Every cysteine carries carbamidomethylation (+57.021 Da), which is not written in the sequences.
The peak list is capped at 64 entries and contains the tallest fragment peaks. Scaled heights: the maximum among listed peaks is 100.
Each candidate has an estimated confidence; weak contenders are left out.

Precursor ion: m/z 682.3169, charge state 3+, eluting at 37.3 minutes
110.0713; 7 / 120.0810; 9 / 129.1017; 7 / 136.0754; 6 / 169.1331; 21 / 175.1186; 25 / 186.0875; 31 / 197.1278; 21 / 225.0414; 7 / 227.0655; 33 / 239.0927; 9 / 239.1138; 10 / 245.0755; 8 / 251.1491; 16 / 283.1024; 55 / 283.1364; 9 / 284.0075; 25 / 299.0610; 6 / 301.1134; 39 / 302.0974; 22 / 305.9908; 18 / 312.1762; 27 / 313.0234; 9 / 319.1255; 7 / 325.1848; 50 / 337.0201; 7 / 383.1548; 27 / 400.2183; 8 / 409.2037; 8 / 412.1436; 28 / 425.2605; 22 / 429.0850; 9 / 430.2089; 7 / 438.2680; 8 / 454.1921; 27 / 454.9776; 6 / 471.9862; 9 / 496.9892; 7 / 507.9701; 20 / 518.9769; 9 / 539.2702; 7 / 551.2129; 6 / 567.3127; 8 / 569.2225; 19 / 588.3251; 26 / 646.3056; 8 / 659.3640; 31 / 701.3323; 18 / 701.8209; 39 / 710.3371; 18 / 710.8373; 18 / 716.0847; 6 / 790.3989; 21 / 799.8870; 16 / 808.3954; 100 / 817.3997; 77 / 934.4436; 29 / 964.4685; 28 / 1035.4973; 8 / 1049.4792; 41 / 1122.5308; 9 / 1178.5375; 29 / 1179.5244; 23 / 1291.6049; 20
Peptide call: EDGQPVQLEDGSMAYIHR
Assignment confidence: 99%
Runners-up: -
Theoretical neutral mass: 2043.9320 Da
Precursor mass error: -1.5 ppm
Matched intensity: 60%
Cleavages seen: 13 of 17
Protein match: Zinc finger protein 76 (ZNF76, P36508)
Position in protein: 57-74
Organism: Homo sapiens
Stretches of unproven order: E1-D2, P5-V6, L8-E9, G11-S12
Marked peaks:
imm. H: 110.0713
imm. Y: 136.0754
int PV-CO: 169.1331
y1: 175.1186
int GQ: 186.0875
int PV: 197.1278
b2-H2O: 227.0655
b2: 245.0755
int IH: 251.1491
int GQP: 283.1364
int DGQ: 301.1134
b3: 302.0974
y2: 312.1762
int QPV: 325.1848
b4-H2O: 412.1436
y3: 425.2605
y7-H2O(2+): 430.2089
int PVQL: 438.2680
int PVQLE: 567.3127
y4: 588.3251
y11(2+): 646.3056
y5: 659.3640
y12-H2O(2+): 701.3323
y12-NH3(2+): 701.8209
y12(2+): 710.3371
y12(2+) iso1: 710.8373
y6: 790.3989
y14-NH3(2+): 799.8870
y14(2+): 808.3954
y8: 934.4436
y9: 1049.4792
y11: 1291.6049

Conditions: The origin of the sample is Homo sapiens. Fragmented by HCD.